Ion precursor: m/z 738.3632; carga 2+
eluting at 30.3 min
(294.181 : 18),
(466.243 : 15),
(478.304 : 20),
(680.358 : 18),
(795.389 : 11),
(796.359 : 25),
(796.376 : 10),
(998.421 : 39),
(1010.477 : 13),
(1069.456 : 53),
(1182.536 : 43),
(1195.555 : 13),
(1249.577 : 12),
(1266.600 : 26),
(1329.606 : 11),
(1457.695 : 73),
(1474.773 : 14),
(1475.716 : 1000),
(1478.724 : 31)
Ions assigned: no assignments
Call: none found
Measured neutral mass: 1474.712 Da

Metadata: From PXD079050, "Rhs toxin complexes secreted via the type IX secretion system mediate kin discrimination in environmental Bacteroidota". The sample comes from Chryseobacterium nematophagum. Sample conditions: material: culture supernatant (secreted proteins); time: overnight culture; extract: TCA precipitation. enzyme=trypsin. Instrument used: timsTOF HT.